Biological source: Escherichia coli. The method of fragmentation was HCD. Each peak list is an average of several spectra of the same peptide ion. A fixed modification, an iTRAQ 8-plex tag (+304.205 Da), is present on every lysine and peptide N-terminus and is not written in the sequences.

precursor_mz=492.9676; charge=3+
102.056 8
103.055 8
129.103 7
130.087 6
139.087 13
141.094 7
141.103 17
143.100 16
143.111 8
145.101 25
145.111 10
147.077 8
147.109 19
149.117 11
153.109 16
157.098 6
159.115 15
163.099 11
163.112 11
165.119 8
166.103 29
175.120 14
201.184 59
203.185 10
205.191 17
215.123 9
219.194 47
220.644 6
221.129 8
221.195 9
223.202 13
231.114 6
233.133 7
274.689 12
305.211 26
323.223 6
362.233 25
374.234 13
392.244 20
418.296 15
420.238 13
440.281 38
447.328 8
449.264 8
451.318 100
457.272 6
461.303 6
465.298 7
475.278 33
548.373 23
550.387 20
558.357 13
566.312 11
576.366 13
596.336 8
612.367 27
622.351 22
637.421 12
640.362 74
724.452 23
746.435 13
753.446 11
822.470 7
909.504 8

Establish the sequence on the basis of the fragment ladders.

Precursor at m/z 492.9676 and 3+, hence neutral mass 1475.881 Da.

With water plus a proton (19.018) as the starting point, the y ladder from the C-terminus reads:
y1 451.318: +432.300 = K(+304.21)
y2 550.387: +99.069 = V
y3 637.421: +87.034 = S
y4 724.452: +87.031 = S
Final y -> MH+: 752.44 = residues left unassigned

b series, read from the N-terminus, starting from a proton (1.007):
b1 392.244: +391.237 = S with the terminal +304.21
b3 640.362: +248.118 = a gap that fits F + T (order open)
b4 753.446: +113.084 = L/I

What the steps support is S[gap 248.118]LSSVK; they leave the rest open. L = Leu or Ile.

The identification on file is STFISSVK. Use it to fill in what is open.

248.118 = TF (calculated 248.116)
Its calculated mass is 1475.881 Da, and the precursor gives 1475.881.

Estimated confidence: 0.99
Ions assigned: intact tag = 305.211, b1 = 392.244, y1 = 451.318, a2 = 465.298, b2-H2O = 475.278, y2 = 550.387, a3 = 612.367, b3-H2O = 622.351, y3 = 637.421, b3 = 640.362, y4 = 724.452, b4 = 753.446, b5-H2O = 822.470, b6-H2O = 909.504